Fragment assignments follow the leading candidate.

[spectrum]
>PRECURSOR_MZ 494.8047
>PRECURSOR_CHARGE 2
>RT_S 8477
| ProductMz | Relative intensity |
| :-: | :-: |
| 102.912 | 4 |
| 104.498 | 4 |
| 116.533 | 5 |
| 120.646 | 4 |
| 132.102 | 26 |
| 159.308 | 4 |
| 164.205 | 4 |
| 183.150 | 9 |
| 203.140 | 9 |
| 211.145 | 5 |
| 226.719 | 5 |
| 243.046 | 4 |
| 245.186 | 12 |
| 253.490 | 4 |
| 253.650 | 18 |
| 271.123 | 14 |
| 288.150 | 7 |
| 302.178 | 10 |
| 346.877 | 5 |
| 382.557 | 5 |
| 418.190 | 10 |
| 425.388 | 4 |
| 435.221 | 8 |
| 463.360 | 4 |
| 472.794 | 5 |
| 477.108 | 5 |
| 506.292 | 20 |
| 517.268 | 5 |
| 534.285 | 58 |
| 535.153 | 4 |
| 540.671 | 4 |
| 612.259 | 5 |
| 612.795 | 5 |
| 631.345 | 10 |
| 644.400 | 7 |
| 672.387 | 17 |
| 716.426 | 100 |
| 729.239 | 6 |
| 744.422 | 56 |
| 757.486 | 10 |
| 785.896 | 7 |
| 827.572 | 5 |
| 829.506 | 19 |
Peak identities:
- y1 +L, 132.102
- y2 +I, 245.186
- b2 +MR, 288.150
- b3 +F, 435.221
- b4 +V, 534.285
- b5 +P, 631.345
- b6 +L, 744.422
- b2-NH3, 271.123
- b3-NH3, 418.190
- b4-NH3, 517.268
- a4, 506.292
- a6, 716.426
Putative peptide: MRFVPLIL
Assignment confidence: 99%
Other contenders: nothing close
PTMs: none | Elemental formula: C48H81N11O9S | Theoretical neutral mass: 987.5939 Da | Matched intensity: 61% | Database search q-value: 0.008 | Protein match: E3 ubiquitin-protein ligase UBR4 (UBR4, Q5T4S7) | Organism: Homo sapiens | Residues whose order the peaks leave open: M1-R2

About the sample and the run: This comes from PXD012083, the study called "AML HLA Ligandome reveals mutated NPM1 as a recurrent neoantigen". The sample analysed here came from Homo sapiens. Experimental condition: material: peripheral blood mononuclear cells; clinical group: acute myeloid leukemia; extract: HLA-bound peptides (immunoprecipitation). No digest: the peptides were measured without adding a protease. Fragmentation type: HCD.